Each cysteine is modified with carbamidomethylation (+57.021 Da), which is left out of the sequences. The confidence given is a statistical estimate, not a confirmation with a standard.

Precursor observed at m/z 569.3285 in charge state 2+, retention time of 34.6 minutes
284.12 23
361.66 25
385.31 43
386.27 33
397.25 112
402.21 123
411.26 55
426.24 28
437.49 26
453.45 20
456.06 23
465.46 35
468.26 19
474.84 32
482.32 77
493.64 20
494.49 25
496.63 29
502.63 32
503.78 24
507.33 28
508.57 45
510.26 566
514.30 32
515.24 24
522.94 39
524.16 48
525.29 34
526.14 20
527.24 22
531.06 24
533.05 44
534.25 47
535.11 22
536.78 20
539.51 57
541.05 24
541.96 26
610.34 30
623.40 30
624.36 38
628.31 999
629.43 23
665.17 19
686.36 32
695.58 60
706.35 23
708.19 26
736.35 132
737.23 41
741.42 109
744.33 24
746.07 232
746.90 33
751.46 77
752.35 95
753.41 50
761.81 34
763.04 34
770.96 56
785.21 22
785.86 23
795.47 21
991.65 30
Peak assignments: 284.12: b3; 397.25: b4; 402.21: y4; 482.32: a5; 510.26: b5; 610.34: y6-H2O; 628.31: y6; 629.43: y6 isotope; 736.35: b7; 737.23: b7 isotope; 741.42: y7; 991.65: b10
Candidate sequences:
1. LVALIPEPSAQ	0.99
PTMs: none | Molecular formula: C52H88N12O16 | Monoisotopic mass: 1136.6441 Da | Bonds covered: 5 of 10 | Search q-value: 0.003 | Organism: Homo sapiens | Cleavage: one end was not made by the enzyme | Order not shown by the fragments: L1-A3, P6-E7, P8-A10

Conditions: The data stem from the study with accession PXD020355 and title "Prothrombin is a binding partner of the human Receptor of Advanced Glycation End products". Biological source: Homo sapiens. The study searched for new binding partners of the receptor for advanced glycation end products (RAGE) in human plasma. It used pull-down assays with the RAGE ectodomain, separated the bound proteins by SDS-PAGE, and identified excised gel bands by LC-MS/MS. Each run is one gel spot or band from a pull-down experiment. Sample details: material: plasma; extract: pull-down eluate, SDS-PAGE gel band, trypsin and chymotrypsin in-gel digest; fraction: gel spot 35. Digestion: chymotrypsin. Instrument: LTQ Orbitrap; fragmentation: CID. Expect fragment mass errors of up to 0.5 m/z.